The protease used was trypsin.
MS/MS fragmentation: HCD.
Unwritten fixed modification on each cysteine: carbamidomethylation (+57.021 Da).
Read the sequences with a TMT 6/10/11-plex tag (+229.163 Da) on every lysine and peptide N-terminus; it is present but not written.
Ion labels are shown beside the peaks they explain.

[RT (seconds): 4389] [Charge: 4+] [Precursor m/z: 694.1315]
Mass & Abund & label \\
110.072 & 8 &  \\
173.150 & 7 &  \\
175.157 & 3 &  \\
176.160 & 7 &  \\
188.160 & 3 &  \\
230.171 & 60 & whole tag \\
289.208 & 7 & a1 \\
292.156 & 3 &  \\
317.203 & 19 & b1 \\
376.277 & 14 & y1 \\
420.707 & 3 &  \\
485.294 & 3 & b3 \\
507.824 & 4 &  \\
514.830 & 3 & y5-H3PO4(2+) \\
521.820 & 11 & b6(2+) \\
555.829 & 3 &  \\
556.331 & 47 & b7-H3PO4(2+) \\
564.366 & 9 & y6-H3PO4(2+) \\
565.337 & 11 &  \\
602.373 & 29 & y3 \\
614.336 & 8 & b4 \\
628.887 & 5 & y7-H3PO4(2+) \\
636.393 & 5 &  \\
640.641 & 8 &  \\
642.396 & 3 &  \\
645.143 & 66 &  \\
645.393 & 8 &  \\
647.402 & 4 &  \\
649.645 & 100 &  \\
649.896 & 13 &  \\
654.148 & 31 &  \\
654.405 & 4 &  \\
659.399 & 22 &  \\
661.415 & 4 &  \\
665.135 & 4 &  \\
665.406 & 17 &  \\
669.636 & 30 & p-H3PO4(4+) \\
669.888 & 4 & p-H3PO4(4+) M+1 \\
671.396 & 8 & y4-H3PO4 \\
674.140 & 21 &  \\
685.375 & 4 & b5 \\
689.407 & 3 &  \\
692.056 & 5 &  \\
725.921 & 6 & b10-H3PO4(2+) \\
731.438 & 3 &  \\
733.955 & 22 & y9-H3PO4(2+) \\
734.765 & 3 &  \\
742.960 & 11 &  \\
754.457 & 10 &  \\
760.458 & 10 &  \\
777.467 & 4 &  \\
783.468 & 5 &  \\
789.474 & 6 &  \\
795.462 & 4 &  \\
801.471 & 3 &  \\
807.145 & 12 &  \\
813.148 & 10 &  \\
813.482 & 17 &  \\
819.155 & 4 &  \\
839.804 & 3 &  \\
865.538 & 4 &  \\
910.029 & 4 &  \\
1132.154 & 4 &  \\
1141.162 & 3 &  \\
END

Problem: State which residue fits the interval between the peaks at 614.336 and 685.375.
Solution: The separation is 71.039, consistent with alanine (A) at residue mass 71.037.

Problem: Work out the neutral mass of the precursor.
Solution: 2772.497 Da, where the mass equals 4 times (m/z − 1.00728).

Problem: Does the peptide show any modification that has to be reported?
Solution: Yes, this peptide has phosphorylation on S7 and phosphorylation on S13.

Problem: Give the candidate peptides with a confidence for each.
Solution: SPAEAKS[Phospho]PIEVKS[Phospho]PEK (prob. 0.99)

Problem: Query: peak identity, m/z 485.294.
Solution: That peak, m/z 485.294, is b3: the first 3 residues (SPA), charge 1+.